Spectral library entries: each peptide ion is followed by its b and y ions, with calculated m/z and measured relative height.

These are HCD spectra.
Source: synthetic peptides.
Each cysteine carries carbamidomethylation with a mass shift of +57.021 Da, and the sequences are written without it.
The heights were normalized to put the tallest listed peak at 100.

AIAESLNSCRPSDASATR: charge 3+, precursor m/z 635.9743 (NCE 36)
175.119; 13 y1 / 185.128; 36 b2 / 256.166; 8 b3 / 276.167; 2 y2 / 385.208; 1 b4 / 402.696; 1 y8^2+ / 472.240; 2 b5 / 480.746; 2 y9^2+ / 505.273; 38 y5 / 560.762; 3 y10^2+
604.278; 12 y11^2+ / 620.300; 1 y6 / 661.299; 24 y12^2+ / 717.841; 16 y13^2+ / 761.357; 51 y14^2+ / 804.385; 24 y8 / 825.879; 30 y15^2+ / 861.397; 100 y16^2+ / 1102.531; 2 b10

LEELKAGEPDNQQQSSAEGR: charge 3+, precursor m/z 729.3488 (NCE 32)
175.119; 6 y1 / 232.140; 42 y2 / 243.134; 74 b2 / 260.130; 1 y5^2+ / 303.646; 1 y6^2+ / 361.183; 19 y3 / 367.675; 2 y7^2+ / 372.177; 51 b3 / 431.704; 2 y8^2+ / 432.220; 23 y4
484.258; 1 b9^2+ / 485.261; 16 b4 / 495.734; 2 y9^2+ / 519.252; 41 y5 / 541.772; 2 b10^2+ / 552.755; 1 y10^2+ / 598.793; 3 b11^2+ / 606.284; 100 y6 / 613.356; 5 b5 / 658.795; 17 y12^2+
662.823; 8 b12^2+ / 684.393; 12 b6 / 726.852; 3 b13^2+ / 734.343; 72 y7 / 741.414; 6 b7 / 790.881; 1 b14^2+ / 851.393; 5 y16^2+ / 862.401; 38 y8 / 870.457; 29 b8 / 907.935; 2 y17^2+
972.456; 7 y18^2+ / 990.460; 6 y9 / 1036.978; 2 y19^2+ / 1082.536; 11 b10 / 1104.503; 4 y10 / 1196.579; 6 b11 / 1219.530; 3 y11 / 1316.583; 6 y12 / 1324.638; 4 b12 / 1452.697; 1 b13
1502.647; 1 y14 / 1573.684; 1 y15

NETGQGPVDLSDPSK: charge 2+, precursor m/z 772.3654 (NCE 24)
147.113; 3 y1 / 234.145; 3 y2 / 244.093; 70 b2 / 331.198; 56 y3 / 345.140; 26 b3 / 402.162; 8 b4 / 446.225; 15 y4 / 479.248; 2 y9^2+ / 507.759; 2 y10^2+ / 530.221; 23 b5
533.257; 21 y5 / 571.788; 6 y11^2+ / 587.242; 13 b6 / 600.299; 3 y12^2+ / 646.341; 16 y6 / 650.823; 49 y13^2+ / 715.344; 4 y14^2+ / 761.368; 29 y7 / 783.363; 5 b8 / 860.436; 2 y8
898.390; 4 b9 / 957.489; 47 y9 / 1011.474; 4 b10 / 1014.510; 100 y10 / 1098.506; 2 b11 / 1142.569; 10 y11 / 1199.590; 50 y12 / 1213.533; 12 b12 / 1300.638; 39 y13 / 1397.618; 1 b14

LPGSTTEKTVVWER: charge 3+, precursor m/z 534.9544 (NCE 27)
175.119; 4 y1 / 211.144; 7 b2 / 268.166; 1 b3 / 295.158; 2 y4^2+ / 304.162; 2 y2 / 355.198; 1 b4 / 395.216; 2 y6^2+ / 407.719; 1 b8^2+ / 458.243; 2 b9^2+ / 459.264; 2 y7^2+
490.241; 15 y3 / 507.777; 2 b10^2+ / 523.785; 1 y8^2+ / 557.311; 1 b11^2+ / 589.309; 24 y4 / 624.833; 5 y10^2+ / 650.351; 1 b12^2+ / 668.349; 9 y11^2+ / 686.336; 3 b7 / 688.378; 13 y5
696.859; 64 y12^2+ / 714.872; 1 b13^2+ / 745.386; 100 y13^2+ / 789.425; 12 y6 / 814.430; 5 b8 / 915.478; 1 b9 / 917.520; 2 y7 / 1046.563; 1 y8 / 1147.611; 1 y9

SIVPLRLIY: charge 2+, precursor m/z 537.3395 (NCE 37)
182.081; 6 y1 / 201.123; 42 b2 / 295.165; 1 y2 / 300.192; 2 b3 / 387.747; 15 y6^2+ / 437.281; 1 y7^2+ / 564.350; 5 y4 / 666.430; 2 b6 / 677.434; 10 y5 / 774.487; 100 y6
779.514; 2 b7 / 873.556; 22 y7 / 892.598; 1 b8

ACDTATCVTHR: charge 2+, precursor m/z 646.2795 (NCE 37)
175.119; 57 y1 / 232.075; 38 b2 / 413.226; 44 y3 / 512.294; 29 y4 / 672.325; 58 y5 / 773.372; 71 y6 / 844.409; 75 y7 / 945.457; 44 y8 / 1060.484; 100 y9

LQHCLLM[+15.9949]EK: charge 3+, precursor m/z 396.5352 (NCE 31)
147.113; 100 y1 / 242.150; 14 b2 / 276.155; 31 y2 / 379.209; 21 b3 / 423.191; 65 y3 / 473.728; 81 y7^2+ / 536.275; 94 y4 / 649.359; 33 y5 / 652.324; 18 b5 / 809.390; 62 y6

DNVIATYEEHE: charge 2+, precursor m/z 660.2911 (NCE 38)
148.060; 10 y1 / 230.077; 100 b2 / 285.119; 39 y2 / 329.146; 21 b3 / 414.162; 10 y3 / 496.222; 1 y8^2+ / 543.205; 7 y4 / 706.268; 5 y5 / 807.316; 5 y6 / 878.353; 7 y7
991.437; 3 y8

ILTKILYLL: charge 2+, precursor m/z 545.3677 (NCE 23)
132.102; 26 y1 / 227.175; 40 b2 / 245.186; 33 y2 / 408.249; 8 y3 / 423.278; 11 b7^2+ / 456.318; 3 b4 / 479.820; 12 b8^2+ / 521.333; 2 y4 / 569.402; 5 b5 / 682.486; 23 b6
762.512; 7 y6 / 845.549; 78 b7 / 863.560; 100 y7 / 958.634; 45 b8 / 976.644; 19 y8

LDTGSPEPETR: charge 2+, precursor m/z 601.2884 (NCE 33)
175.119; 4 y1 / 229.118; 23 b2 / 276.167; 14 y2 / 316.156; 2 y5^2+ / 330.166; 4 b3 / 364.682; 20 y6^2+ / 387.187; 2 b4 / 405.209; 1 y3 / 408.198; 6 y7^2+ / 436.709; 1 y8^2+
474.219; 6 b5 / 487.233; 1 y9^2+ / 502.262; 42 y4 / 571.272; 1 b6 / 631.305; 6 y5 / 700.315; 1 b7 / 728.357; 100 y6 / 797.368; 1 b8 / 815.389; 16 y7 / 872.411; 26 y8
973.458; 20 y9 / 1088.485; 9 y10